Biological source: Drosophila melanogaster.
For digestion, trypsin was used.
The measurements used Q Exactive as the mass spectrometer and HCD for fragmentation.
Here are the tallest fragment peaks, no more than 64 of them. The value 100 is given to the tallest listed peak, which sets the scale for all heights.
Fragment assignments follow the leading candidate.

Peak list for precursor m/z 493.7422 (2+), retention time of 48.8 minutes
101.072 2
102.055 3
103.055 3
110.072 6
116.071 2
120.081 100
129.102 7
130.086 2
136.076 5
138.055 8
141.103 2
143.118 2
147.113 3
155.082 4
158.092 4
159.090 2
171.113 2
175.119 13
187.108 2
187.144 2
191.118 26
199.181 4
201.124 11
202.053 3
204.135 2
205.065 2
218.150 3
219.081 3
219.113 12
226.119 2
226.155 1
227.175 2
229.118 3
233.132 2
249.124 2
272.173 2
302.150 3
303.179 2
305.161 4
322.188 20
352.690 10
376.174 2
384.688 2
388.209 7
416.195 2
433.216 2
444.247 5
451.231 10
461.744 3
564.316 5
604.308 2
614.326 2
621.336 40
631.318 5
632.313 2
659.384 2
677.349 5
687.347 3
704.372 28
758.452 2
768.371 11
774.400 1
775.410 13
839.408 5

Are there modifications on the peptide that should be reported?
Yes, the peptide is modified: oxidation on M3.

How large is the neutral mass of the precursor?
Evaluating 2 × (m/z − 1.00728) gives 985.470 Da.

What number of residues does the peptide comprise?
8 residues long.

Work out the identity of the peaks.
y1 (175.119), y2 (322.188), y3 (451.231), y4 (564.316), y5 (621.336), y6 (768.371), y6++ (384.688), y7 (839.408), b2 (219.113), y1-NH3 (158.092), y2-NH3 (305.161), y3-H2O (433.216), y5-NH3 (604.308), y6-CH4SO (704.372), y6-CH4SO++ (352.690), y6-NH3++ (376.174), y7-CH4SO (775.410), b3-CH4SO (302.150), a2 (191.118), precursor-CH4SO++ (461.744), GL-CO internal (143.118), GL internal (171.113), M[+15.9949]G internal (205.065), AM[+15.9949] internal (219.081), Imm-E (102.055), Imm-F (120.081)

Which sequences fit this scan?
  FAM[+15.9949]GLEFR 99%

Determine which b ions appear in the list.
b2.

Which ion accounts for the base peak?
m/z 120.081 corresponds to Imm-F, i.e. the immonium ion of phenylalanine.